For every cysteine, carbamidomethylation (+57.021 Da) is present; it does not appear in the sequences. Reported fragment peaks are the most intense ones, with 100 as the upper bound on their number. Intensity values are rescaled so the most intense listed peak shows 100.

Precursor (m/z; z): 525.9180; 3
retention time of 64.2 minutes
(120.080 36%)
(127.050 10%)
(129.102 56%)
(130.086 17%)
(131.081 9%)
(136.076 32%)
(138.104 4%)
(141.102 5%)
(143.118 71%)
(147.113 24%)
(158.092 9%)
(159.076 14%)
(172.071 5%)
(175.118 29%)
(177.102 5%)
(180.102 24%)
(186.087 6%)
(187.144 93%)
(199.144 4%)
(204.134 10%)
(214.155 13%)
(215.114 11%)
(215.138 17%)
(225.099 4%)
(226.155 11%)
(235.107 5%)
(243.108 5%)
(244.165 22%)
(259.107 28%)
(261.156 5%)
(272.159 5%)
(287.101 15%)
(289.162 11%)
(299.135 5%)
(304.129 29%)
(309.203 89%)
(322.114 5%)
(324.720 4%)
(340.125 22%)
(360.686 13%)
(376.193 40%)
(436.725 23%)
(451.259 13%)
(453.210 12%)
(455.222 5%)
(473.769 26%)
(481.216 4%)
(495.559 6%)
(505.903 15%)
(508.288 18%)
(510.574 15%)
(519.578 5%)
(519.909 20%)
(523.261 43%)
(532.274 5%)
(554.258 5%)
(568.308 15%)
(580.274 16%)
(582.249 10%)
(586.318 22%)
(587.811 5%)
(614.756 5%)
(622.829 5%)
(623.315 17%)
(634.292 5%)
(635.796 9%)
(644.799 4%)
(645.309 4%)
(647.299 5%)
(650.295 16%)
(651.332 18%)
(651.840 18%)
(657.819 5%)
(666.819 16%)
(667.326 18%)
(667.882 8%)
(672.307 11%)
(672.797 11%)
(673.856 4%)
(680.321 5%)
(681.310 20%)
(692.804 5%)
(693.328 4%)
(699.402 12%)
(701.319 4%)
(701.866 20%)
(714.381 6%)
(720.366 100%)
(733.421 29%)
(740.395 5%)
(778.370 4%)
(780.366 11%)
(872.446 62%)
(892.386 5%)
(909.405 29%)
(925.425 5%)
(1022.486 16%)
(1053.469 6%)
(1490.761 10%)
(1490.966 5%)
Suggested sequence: TLDSHIEEQFSGGR
Probability correct: 99%
Mass error: -0.2 ppm; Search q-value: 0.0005; Measured neutral mass: 1574.732 Da; Order not fixed by the main ion series: T1-L2, D3-S4
Peak assignments: 120.080 (imm F); 158.092 (y1-17); 175.118 (y1); 187.144 (a2); 215.114 (y2-17); 215.138 (b2); 289.162 (y3); 322.114 (internal DSH-18); 340.125 (internal DSH); 376.193 (y4); 453.210 (internal LDSH); 519.909 (p-18^3); 523.261 (y5); 554.258 (b5); 580.274 (y10^2); 634.292 (y6-17); 672.307 (y12-18^2); 672.797 (b12^2); 681.310 (y12^2); 692.804 (b13-17^2); 701.319 (b13^2); 778.370 (b7-18); 780.366 (y7); 892.386 (y8-17); 909.405 (y8); 925.425 (b8); 1022.486 (y9); 1053.469 (b9)

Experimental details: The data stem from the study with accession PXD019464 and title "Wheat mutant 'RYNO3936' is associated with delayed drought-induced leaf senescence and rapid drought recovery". The sample was taken from Triticum aestivum. Leaf TCA/acetone protein extraction, reduction, MMTS alkylation, trypsin digestion, C18 stage-tip cleanup, iTRAQ labelling, LC-MS/MS on Orbitrap Fusion. The sample: material: leaf. Protein digestion was performed with trypsin. Instrument = Orbitrap Fusion.